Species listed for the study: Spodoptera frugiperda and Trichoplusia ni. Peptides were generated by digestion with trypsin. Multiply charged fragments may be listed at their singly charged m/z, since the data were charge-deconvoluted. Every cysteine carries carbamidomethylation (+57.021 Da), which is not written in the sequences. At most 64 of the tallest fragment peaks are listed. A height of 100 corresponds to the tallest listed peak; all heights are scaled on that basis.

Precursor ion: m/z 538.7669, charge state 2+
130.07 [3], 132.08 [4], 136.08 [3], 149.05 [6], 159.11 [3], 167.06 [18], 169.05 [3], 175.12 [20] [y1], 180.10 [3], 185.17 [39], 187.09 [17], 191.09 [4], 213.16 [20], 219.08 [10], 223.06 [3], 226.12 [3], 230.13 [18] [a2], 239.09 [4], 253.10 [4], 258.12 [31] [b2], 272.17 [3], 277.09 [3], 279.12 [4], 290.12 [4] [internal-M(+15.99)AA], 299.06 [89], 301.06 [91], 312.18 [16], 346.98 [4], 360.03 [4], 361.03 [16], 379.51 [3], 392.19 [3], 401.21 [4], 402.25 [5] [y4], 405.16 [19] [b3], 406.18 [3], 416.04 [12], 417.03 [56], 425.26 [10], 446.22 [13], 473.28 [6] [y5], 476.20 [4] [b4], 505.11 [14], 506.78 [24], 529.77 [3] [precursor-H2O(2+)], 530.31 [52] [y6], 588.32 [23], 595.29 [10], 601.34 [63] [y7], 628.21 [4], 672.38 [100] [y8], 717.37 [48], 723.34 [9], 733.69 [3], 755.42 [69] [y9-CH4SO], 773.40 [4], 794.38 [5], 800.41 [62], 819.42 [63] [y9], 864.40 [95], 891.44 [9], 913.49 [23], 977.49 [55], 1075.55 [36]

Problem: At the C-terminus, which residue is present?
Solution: Arginine, i.e. R.

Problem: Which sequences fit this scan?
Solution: AWM(+15.99)AAGAAGVR, 99%

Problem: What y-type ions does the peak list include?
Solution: y1, y4, y5, y6, y7, y8 and y9.

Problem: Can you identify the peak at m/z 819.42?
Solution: m/z 819.42 is identified as y9, representing the last 9 residues (MAAGAAGVR), charge 1+.